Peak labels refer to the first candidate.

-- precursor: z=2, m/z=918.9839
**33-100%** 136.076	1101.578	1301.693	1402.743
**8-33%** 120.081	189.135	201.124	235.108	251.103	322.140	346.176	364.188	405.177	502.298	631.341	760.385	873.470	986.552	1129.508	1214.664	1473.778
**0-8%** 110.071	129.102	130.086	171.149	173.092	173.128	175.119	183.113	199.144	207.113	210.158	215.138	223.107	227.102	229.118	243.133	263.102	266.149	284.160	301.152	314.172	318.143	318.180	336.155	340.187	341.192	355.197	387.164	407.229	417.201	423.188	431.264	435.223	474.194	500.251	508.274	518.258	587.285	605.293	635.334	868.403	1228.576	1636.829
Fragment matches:
136.08 imm(Y)
1101.58 y9
1301.69 y11
1402.74 y12
346.18 b3-H2O
873.47 y7
986.55 y8
760.39 y6
1214.66 y10
1473.78 y13
201.12 b2
631.34 y5
502.30 y4
235.11 int(YA)
251.10 int(SY)
364.19 b3
322.14 int(SYA)
173.13 a2
605.29 b6-H2O
223.11 int(SY-CO)
314.17 int(EAI)
318.18 y2
431.26 y3
207.11 int(YA-CO)
173.09 int(AT)
518.26 b5-H2O
435.22 b4
229.12 int(LD)
183.11 b2-H2O
423.19 int(SYAT)
407.23 a4
318.14 int(YAT-H2O)
243.13 int(LE)
215.14 int(LE-CO)
336.16 int(YAT)
175.12 y1
417.20 int(TSLD)
1636.83 y14
301.15 y2-NH3
Peptide matches:
- LSYATSLDLLEEAIE[Methyl]R - 65%
- LSYATSLDLLEEAIER[Methyl] - 25%
Source protein: Aspartate aminotransferase (aspB, P53001) | Species: Bacillus subtilis | Measured neutral mass: 1835.953 Da

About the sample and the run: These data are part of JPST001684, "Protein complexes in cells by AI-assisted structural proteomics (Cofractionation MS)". Sample from Bacillus subtilis subsp. subtilis str. 168. Conditions of this sample: strain: 168. The digest was prepared with trypsin. Acquisition was done on Q Exactive.